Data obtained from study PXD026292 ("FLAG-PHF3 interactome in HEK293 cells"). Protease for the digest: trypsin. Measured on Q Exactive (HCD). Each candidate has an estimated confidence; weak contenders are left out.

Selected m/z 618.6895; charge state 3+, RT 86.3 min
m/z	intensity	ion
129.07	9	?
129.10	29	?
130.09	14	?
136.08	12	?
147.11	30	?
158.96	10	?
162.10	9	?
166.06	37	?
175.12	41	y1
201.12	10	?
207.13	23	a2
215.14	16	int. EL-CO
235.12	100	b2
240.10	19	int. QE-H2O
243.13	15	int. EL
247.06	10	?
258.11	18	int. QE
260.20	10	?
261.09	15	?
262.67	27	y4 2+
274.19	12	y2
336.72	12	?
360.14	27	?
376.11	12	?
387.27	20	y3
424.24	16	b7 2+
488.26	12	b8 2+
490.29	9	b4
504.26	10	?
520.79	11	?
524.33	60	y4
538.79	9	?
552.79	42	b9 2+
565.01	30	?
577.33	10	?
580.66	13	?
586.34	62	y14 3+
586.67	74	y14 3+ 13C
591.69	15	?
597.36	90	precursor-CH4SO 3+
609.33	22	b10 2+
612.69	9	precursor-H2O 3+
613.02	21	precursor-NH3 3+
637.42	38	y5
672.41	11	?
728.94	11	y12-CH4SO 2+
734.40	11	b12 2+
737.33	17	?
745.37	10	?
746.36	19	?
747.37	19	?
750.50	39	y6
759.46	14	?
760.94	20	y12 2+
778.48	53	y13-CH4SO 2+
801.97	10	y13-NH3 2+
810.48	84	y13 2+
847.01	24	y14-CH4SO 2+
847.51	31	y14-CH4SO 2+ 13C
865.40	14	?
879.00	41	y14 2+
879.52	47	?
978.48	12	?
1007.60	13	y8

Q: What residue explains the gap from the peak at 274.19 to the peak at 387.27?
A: Difference 113.08, in line with leucine or isoleucine (L/I) (residue mass 113.08).

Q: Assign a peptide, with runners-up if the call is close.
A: PHVRPIM(+15.99)QELLHIVR, 0.98